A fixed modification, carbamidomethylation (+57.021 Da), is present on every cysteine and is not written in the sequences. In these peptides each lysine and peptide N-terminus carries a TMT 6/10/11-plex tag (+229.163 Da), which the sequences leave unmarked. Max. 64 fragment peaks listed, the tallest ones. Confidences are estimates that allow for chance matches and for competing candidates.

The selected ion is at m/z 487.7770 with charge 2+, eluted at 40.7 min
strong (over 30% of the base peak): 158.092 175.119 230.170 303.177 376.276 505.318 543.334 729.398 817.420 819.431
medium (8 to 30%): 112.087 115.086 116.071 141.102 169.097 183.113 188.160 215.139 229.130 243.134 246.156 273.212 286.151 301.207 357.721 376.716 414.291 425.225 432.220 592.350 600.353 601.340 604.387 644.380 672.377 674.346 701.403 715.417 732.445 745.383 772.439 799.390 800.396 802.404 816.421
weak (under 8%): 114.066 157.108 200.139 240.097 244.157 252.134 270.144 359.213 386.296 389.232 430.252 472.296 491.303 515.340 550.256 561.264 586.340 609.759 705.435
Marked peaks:
* 175.119 = y1 +R
* 246.156 = y2 +A
* 303.177 = y3 +G
* 432.220 = y4 +E
* 561.264 = y5 +E
* 674.346 = y6 +L
* 301.207 = b1 +A
* 414.291 = b2 +L
* 543.334 = b3 +E
* 672.377 = b4 +E
* 729.398 = b5 +G
* 157.108 = y1-H2O
* 158.092 = y1-NH3
* 229.130 = y2-NH3
* 286.151 = y3-NH3
* 273.212 = a1
* 386.296 = a2
* 515.340 = a3
* 644.380 = a4
* 701.403 = a5
* 112.087 = imm R-NH3
* 230.170 = intact tag
Top candidate: ALEEGAR (99%)
Modifications: only the fixed ones
Elemental formula: C38[13C]4H72N11[15N]O14
Intensity explained: 47%
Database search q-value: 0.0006
Protein: Cytoplasmic tRNA 2-thiolation protein 1 (CTU1, Q7Z7A3)
Protein's organism: Homo sapiens
Neutral mass: 973.539 Da
Order not shown by the fragments: none

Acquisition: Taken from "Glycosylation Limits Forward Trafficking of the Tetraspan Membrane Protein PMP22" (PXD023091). Species of origin: Homo sapiens. Sample details: strain: HEK293; material: cell lysate; treatment: anti-myc co-immunoprecipitation (PMP22 bait); extract: anti-myc immunoprecipitate; method: TMT 6-plex, MudPIT LC-MS/MS. The sample was digested using trypsin. Fragmentation was carried out by HCD.